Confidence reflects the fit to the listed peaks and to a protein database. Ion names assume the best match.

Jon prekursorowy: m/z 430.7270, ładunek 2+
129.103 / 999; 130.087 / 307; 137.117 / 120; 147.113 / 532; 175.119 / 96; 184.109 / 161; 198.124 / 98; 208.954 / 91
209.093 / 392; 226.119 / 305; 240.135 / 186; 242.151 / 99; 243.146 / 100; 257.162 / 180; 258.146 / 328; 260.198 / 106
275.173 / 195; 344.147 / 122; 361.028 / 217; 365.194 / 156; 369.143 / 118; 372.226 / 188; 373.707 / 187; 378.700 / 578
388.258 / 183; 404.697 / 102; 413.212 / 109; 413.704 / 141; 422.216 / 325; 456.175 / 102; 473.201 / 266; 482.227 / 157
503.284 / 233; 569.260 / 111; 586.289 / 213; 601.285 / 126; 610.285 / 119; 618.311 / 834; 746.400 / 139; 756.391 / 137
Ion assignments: y1-H2O (129.103), y1 (147.113), b2 (258.146), precursor-NH3 2+ (422.216), y1-NH3 (130.087), b5 (586.289), y2 (275.173), b2-H2O (240.135), y2-H2O (257.162), b5-NH3 (569.260)
Suggested sequence: KEAEQQK (low); TGNAEIQK (very low)
Measured neutral mass: 859.439 Da

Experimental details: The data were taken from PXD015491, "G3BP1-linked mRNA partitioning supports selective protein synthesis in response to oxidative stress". This one is from Homo sapiens. The proteins were cleaved with trypsin. The spectra come from Orbitrap Fusion Lumos, and fragmentation was by HCD.